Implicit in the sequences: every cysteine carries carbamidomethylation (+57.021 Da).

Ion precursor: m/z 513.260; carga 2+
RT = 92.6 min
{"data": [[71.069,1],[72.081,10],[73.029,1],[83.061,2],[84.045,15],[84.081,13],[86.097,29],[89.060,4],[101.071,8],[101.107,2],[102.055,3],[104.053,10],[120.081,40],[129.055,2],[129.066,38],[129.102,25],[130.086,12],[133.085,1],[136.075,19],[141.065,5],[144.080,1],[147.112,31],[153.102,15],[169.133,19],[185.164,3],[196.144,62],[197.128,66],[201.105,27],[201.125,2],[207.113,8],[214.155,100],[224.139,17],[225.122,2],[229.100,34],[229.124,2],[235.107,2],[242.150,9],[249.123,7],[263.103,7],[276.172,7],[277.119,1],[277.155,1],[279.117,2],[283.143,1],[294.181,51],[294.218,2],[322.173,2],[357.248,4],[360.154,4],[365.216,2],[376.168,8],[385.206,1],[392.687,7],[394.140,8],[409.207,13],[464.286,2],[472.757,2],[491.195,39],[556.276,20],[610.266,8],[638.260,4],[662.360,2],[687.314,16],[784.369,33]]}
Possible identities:
1. QIPMFDFK	high
Modified residues: none; Molecular formula: C49H72N10O12S; Theoretical neutral mass: 1024.5052 Da; Share of listed intensity explained: 66%; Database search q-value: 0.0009; Precursor neutral mass: 1024.505 Da; Stretches of unproven order: Q1-I2
Fragment ions: 84.045 is imm. Q-NH3; 84.081 is imm. K-NH3; 86.097 is imm. L/I; 101.071 is a1; 101.107 is imm. K; 104.053 is imm. M; 120.081 is imm. F; 129.102 is y1-H2O; 130.086 is y1-NH3; 147.112 is y1; 201.105 is internal PM-CO; 214.155 is a2; 224.139 is b2-H2O; 225.122 is b2-NH3; 229.100 is internal PM; 235.107 is internal FD-CO; 242.150 is b2; 263.103 is internal FD; 276.172 is y2-H2O; 277.155 is y2-NH3; 279.117 is internal MF; 294.181 is y2; 322.173 is b3-NH3; 376.168 is internal PMF; 392.687 is y6++; 394.140 is internal MFD; 409.207 is y3; 491.195 is internal PMFD; 556.276 is y4; 638.260 is internal PMFDF; 687.314 is y5; 784.369 is y6

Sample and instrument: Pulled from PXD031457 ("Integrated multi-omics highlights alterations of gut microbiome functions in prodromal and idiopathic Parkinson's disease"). Cleavage enzyme: trypsin. Instrument for these spectra: Q Exactive HF.